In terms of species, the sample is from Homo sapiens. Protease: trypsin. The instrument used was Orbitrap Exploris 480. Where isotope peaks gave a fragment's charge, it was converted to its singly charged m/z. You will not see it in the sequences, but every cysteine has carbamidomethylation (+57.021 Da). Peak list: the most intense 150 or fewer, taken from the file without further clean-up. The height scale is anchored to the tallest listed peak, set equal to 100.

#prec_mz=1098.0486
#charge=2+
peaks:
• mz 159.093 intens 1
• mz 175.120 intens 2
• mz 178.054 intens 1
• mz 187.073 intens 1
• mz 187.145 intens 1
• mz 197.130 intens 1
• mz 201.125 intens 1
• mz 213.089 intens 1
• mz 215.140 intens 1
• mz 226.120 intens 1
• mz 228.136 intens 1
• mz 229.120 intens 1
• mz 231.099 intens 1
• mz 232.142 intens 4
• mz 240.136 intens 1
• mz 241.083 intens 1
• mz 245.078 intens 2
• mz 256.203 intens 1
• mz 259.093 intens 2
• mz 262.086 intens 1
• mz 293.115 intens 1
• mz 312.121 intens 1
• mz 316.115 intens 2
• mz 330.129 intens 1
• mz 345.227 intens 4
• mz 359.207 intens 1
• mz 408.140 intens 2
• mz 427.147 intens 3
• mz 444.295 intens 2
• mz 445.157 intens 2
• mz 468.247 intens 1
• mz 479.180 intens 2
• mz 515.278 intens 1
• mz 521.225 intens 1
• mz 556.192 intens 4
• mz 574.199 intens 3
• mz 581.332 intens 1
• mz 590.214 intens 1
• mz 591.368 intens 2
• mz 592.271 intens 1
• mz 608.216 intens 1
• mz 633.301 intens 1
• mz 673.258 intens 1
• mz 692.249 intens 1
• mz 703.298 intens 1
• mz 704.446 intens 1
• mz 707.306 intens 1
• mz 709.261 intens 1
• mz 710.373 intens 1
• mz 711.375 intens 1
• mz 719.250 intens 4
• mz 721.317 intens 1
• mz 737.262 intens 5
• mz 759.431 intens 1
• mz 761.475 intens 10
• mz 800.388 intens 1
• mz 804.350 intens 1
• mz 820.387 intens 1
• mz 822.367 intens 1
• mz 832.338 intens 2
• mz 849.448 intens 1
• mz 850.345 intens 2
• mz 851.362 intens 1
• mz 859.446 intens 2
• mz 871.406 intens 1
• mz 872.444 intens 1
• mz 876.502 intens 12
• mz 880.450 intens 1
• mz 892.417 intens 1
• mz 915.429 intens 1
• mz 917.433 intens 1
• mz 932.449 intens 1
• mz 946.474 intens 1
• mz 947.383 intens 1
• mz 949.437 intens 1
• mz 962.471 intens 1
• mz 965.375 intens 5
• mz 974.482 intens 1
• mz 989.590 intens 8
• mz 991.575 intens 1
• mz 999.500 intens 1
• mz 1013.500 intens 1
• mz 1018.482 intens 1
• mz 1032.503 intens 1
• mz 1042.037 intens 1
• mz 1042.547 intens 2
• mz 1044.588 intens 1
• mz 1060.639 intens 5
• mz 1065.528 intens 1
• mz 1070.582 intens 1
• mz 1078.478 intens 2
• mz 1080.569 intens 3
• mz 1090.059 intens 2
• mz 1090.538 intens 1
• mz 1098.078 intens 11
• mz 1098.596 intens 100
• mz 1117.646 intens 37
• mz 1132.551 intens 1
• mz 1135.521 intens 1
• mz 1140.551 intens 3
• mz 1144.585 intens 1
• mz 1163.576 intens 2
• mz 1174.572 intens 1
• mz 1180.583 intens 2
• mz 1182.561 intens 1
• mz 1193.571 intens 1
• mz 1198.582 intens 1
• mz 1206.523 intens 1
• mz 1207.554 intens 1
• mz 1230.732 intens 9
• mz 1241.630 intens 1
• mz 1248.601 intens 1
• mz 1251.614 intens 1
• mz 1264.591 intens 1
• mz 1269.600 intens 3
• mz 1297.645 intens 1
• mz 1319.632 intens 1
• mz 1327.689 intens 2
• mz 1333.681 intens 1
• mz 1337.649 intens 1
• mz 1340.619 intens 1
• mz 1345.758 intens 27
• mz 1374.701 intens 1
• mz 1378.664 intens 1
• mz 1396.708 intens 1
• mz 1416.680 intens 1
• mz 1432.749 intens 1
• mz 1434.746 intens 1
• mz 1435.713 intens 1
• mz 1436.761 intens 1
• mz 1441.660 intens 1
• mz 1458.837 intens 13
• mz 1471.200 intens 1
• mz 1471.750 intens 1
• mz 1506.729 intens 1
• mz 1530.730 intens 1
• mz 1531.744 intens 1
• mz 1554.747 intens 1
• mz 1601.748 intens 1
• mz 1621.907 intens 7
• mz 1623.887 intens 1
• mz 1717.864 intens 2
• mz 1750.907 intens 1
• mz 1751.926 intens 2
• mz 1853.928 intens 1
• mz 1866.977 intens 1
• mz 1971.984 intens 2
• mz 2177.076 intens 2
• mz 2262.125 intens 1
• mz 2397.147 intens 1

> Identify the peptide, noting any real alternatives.
1. EEADEYIDIGALN[+0.9840]GIFVLGR 99%

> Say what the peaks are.
y(1)	175.120
AD internal	187.073
ID-CO internal	201.125
ID internal	229.120
a(2)	231.099
y(2)	232.142
b(2)-H2O	241.083
DE internal	245.078
b(2)	259.093
EY internal	293.115
b(3)-H2O	312.121
EAD internal	316.115
b(3)	330.129
y(3)	345.227
DEY internal	408.140
b(4)-H2O	427.147
y(4)	444.295
b(4)	445.157
ADEY internal	479.180
DEYI internal	521.225
b(5)-H2O	556.192
b(5)	574.199
y(5)	591.368
y(6)	704.446
b(6)-H2O	719.250
b(6)	737.262
y(7)	761.475
b(7)-H2O	832.338
b(7)	850.345
y(8)	876.502
b(8)-H2O	947.383
b(8)	965.375
y(9)	989.590
y(10)	1060.639
b(9)	1078.478
y(11)	1117.646
b(11)	1206.523
y(12)	1230.732
b(12)	1319.632
y(13)	1345.758
y(14)	1458.837
y(15)	1621.907